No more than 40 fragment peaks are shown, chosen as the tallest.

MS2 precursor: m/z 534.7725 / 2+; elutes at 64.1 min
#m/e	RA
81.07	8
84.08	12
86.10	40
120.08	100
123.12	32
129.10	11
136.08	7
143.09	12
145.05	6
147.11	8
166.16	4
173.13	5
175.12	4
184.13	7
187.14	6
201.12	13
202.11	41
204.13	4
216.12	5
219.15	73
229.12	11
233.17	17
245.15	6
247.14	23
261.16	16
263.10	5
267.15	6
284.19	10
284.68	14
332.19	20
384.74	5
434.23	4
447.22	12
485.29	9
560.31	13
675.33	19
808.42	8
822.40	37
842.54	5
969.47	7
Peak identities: 84.08 imm(K-17), 86.10 imm(L/I), 120.08 imm(F), 129.10 y1-18, 147.11 y1, 201.12 int. DI-28, 204.13 y2, 219.15 a2, 229.12 int. DI, 247.14 b2, 261.16 y3, 263.10 int. FD, 332.19 y4, 447.22 y5, 560.31 y6, 675.33 y7, 822.40 y8, 969.47 y9
Match: VFFDIDAGGK (prob. 0.99)
Calculated monoisotopic mass: 1067.5288 Da
Error: +1.6 ppm
Backbone bonds with an ion: 9 of 9
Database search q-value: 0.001
From protein: Peptidyl-prolyl cis-trans isomerase (Esi_0107_0076, D7FHE4)

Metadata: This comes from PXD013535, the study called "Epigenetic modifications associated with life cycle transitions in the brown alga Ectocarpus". The biological source of the sample is Ectocarpus siliculosus. Sample conditions: strain: Ec32; material: histones from isolated nuclei; extract: acid-extracted histones, SDS-PAGE gel band, protease digest. Digestion: trypsin. MS2 spectra: HCD, acquired on Q Exactive HF-X.